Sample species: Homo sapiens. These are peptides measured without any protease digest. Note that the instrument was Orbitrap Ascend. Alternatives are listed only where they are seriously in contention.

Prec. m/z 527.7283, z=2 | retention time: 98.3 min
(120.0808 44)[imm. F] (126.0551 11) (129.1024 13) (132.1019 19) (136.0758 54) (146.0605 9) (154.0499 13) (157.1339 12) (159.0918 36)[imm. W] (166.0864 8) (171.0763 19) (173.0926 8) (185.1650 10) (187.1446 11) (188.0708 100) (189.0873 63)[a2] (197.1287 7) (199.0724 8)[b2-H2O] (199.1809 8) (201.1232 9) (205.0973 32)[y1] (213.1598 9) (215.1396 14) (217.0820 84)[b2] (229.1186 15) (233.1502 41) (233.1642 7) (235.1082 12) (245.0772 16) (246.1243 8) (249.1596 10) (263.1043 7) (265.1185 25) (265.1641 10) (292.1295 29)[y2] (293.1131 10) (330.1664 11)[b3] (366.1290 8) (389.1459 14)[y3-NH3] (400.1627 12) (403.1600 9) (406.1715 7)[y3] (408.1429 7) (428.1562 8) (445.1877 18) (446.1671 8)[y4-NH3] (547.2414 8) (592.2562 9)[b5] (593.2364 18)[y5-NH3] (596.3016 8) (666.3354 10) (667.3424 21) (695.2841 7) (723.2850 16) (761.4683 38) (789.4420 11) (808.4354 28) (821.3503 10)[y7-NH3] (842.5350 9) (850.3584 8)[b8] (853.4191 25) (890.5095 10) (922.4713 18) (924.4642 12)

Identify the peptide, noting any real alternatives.
SELDFGNSW
Conf.: near certain

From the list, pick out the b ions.
b2, b3, b5 and b8.

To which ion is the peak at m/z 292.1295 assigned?
Identity of m/z 292.1295: y2 - the last 2 residues (SW), charge 1+.